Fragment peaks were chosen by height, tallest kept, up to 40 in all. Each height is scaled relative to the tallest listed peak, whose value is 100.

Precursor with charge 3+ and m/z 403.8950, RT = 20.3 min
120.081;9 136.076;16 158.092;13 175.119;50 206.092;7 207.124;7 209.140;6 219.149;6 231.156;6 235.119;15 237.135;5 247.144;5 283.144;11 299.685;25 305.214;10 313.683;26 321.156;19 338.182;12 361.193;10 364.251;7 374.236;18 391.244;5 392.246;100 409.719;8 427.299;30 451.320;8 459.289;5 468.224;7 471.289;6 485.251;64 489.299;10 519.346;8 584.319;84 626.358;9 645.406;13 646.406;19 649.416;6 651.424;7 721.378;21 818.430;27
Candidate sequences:
1. [TMTpro]-SPHVFYR: 99%
PTMs: a TMTpro tag on the N-terminus; Molecular formula: C51[13C]7H85N13[15N]2O13; Bonds covered: 6 of 6; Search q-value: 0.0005; Protein's organism: Mus musculus; Precursor neutral mass: 1208.663 Da; Order not fixed by the main ion series: none
Labelled peaks: 120.081 -> imm. F; 136.076 -> imm. Y; 158.092 -> y1-NH3; 175.119 -> y1; 207.124 -> internal PH-CO; 209.140 -> internal HV-CO; 219.149 -> internal VF-CO; 235.119 -> internal PH; 237.135 -> internal HV; 247.144 -> internal VF; 305.214 -> whole tag; 313.683 -> b3(2+); 321.156 -> y2-NH3; 338.182 -> y2; 361.193 -> y5(2+); 364.251 -> a1; 392.246 -> b1; 409.719 -> y6(2+); 468.224 -> y3-NH3; 471.289 -> b2-H2O; 485.251 -> y3; 489.299 -> b2; 584.319 -> y4; 626.358 -> b3; 721.378 -> y5; 818.430 -> y6

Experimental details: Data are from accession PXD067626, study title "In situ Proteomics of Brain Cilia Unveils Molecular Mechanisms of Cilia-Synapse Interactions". The origin of the sample is Mus musculus. The sample: extract: streptavidin-enriched biotinylated proteins; fraction: fraction 9. The protease here was trypsin. These are HCD spectra.